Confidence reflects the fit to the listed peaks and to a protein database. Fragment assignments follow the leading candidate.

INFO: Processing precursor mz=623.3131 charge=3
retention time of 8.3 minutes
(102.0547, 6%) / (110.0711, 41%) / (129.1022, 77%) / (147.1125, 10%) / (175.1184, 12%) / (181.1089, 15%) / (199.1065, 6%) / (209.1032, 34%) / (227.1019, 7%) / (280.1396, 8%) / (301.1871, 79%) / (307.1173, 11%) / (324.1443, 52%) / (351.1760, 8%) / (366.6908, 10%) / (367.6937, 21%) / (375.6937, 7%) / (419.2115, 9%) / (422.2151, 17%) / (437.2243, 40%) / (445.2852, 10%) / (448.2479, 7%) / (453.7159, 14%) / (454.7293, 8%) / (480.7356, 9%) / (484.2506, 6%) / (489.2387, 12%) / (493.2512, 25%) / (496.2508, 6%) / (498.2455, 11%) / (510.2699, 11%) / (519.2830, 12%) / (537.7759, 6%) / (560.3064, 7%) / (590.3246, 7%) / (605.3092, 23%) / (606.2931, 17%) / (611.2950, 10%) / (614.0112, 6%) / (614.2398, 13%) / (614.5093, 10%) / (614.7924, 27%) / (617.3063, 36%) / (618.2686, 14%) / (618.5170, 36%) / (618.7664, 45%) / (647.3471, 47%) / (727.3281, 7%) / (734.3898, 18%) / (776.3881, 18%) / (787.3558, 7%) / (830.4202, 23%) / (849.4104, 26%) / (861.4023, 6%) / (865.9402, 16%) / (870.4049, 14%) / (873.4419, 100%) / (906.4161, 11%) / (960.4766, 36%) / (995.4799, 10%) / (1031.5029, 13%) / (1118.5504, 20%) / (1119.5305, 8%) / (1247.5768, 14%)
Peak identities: E immonium (102.0547); H immonium (110.0711); y1 (175.1184); a2 (181.1089); internal-PE-CO (199.1065); b2 (209.1032); internal-PE (227.1019); b3 (280.1396); b4 (351.1760); b8-H2O 2+ (366.6908); b8 2+ (375.6937); b9 2+ (419.2115); b5 (422.2151); y9 2+ (437.2243); y4 (448.2479); b10 2+ (454.7293); y10 2+ (480.7356); b11-H2O 2+ (489.2387); b6 (493.2512); b11 2+ (498.2455); y5 (519.2830); b12-H2O 2+ (537.7759); y6 (590.3246); b13 2+ (611.2950); parent-H2O 3+ (617.3063); y7 (647.3471); y8 (776.3881); y18 2+ (830.4202); y19 2+ (865.9402); y9 (873.4419); y10 (960.4766); b11 (995.4799); y11 (1031.5029); y12 (1118.5504); y13 (1247.5768)
Proposed peptides:
1. HAAAAAKESASPEGAASVSR, firm, 99%
Modified residues: none | Formula: C76H126N26O29 | Precursor error: -0.5 ppm | Explained intensity: 53% | Bonds covered: 17 of 19 | Organism: Akkermansia muciniphila | Neutral mass: 1866.917 Da

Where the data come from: The origin of the sample is Akkermansia muciniphila ATCC BAA-835. Conditions of this sample: strain: MucT (ATCC BAA-835); material: cells; medium: basal medium; treatment: vehicle control; time: 21 h. The peptides come from proteins digested with trypsin. Which instrument and fragmentation? Orbitrap Exploris 480 and HCD.